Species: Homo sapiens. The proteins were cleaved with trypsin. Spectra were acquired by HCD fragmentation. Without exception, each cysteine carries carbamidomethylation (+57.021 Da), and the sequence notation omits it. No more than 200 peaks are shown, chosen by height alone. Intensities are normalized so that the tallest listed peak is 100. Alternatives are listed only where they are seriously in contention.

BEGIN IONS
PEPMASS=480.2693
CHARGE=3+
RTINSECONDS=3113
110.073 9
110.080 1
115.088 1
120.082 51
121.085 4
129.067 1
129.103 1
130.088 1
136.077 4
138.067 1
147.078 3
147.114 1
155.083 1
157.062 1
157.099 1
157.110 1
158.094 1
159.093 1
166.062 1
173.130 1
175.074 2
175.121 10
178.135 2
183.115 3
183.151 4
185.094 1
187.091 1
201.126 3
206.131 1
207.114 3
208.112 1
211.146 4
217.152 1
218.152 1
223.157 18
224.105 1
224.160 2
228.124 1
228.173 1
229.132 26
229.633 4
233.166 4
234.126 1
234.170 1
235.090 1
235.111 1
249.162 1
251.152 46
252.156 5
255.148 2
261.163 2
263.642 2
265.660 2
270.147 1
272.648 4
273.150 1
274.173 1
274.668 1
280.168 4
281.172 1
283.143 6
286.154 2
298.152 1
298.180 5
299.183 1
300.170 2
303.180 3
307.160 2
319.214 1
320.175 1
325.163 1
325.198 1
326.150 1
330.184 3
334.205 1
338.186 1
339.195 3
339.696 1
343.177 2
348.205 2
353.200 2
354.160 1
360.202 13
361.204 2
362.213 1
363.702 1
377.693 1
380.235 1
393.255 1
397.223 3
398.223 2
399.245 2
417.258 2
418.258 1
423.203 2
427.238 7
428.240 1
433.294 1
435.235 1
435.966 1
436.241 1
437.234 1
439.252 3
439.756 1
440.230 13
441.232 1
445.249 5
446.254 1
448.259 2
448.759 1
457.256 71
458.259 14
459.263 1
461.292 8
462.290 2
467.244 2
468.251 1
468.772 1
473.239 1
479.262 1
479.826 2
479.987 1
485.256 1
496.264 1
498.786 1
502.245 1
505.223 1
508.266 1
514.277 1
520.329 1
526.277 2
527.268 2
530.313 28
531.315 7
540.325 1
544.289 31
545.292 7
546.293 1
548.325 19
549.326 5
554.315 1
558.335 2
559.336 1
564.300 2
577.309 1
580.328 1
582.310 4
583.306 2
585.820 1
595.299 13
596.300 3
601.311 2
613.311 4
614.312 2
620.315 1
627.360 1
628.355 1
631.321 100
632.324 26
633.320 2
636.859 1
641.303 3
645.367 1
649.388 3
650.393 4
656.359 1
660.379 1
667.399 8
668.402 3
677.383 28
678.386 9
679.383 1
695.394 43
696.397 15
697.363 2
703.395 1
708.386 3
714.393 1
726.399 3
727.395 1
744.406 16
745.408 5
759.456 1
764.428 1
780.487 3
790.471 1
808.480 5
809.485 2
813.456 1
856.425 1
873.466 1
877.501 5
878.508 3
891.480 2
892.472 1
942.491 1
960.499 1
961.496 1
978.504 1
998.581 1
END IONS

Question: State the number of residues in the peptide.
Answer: 13 amino acid residues.

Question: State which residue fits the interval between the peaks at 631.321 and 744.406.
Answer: A difference of 113.085 is observed; it matches leucine or isoleucine (L/I), residue mass 113.084.

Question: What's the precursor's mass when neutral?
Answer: 1437.786 Da, i.e. (m/z − 1.00728) × 3.

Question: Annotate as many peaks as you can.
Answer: imm. H at 110.073 | imm. F at 120.082 | imm. F isotope at 121.085 | internal SS-CO at 147.078 | internal PG at 155.083 | internal SS-H2O at 157.062 | internal SP-CO at 157.099 | y1-H2O at 157.110 | y1-NH3 at 158.094 | internal LS-CO at 173.130 | internal SS at 175.074 | y1 at 175.121 | internal LS-H2O at 183.115 | internal LP-CO at 183.151 | internal SP at 185.094 | internal LS at 201.126 | internal SF-CO at 207.114 | internal LP at 211.146 | a2 at 223.157 | a2 isotope at 224.160 | y4++ at 229.132 | y4++ isotope at 229.633 | internal FL-CO at 233.166 | internal FL-CO isotope at 234.170 | internal SF at 235.111 | b2 at 251.152 | b2 isotope at 252.156 | internal FL at 261.163 | y5-H2O++ at 263.642 | b5-H2O++ at 265.660 | y5++ at 272.648 | y5++ isotope at 273.150 | b5++ at 274.668 | internal PLS-H2O at 280.168 | internal PLS-H2O isotope at 281.172 | internal PGQ at 283.143 | y2-NH3 at 286.154 | internal PLS at 298.180 | internal PLS isotope at 299.183 | y2 at 303.180 | y6-H2O++ at 307.160 | b6-H2O++ at 339.195 | b6-H2O++ isotope at 339.696 | y3-NH3 at 343.177 | b3 at 348.205 | y3 at 360.202 | y3 isotope at 361.204 | y7-H2O++ at 363.702 | a4 at 433.294 | y8-H2O++ at 437.234 | b8-H2O++ at 439.252 | b8-H2O++ isotope at 439.756 | y4-NH3 at 440.230 | y4-NH3 isotope at 441.232 | internal PLSF at 445.249 | internal PLSF isotope at 446.254 | b8++ at 448.259 | b8++ isotope at 448.759 | y4 at 457.256 | y4 isotope at 458.259 | y4 2nd isotope at 459.263 | b4 at 461.292 | a5 at 520.329 | y5-H2O at 526.277 | b5-H2O at 530.313 | b5-H2O isotope at 531.315 | y5 at 544.289 | y5 isotope at 545.292 | y5 2nd isotope at 546.293 | b5 at 548.325 | b5 isotope at 549.326 | internal PLSFL at 558.335 | internal PLSFL isotope at 559.336 | y11-H2O++ at 585.820 | y6-H2O at 613.311 | y6-H2O isotope at 614.312 | y6 at 631.321 | y6 isotope at 632.324 | internal PLSFLS at 645.367 | a6 at 667.399 | a6 isotope at 668.402 | b6-H2O at 677.383 | b6-H2O isotope at 678.386 | b6-H2O 2nd isotope at 679.383 | b6 at 695.394 | b6 isotope at 696.397 | y7-H2O at 726.399 | y7 at 744.406 | y7 isotope at 745.408 | a7 at 780.487 | b7-H2O at 790.471 | b7 at 808.480 | b7 isotope at 809.485 | y8-H2O at 873.466 | b8-H2O at 877.501 | b8-H2O isotope at 878.508 | y8 at 891.480 | y9-H2O at 960.499 | y9-H2O isotope at 961.496 | y9 at 978.504

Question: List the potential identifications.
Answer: HLPLSFLSSPGQR (99%)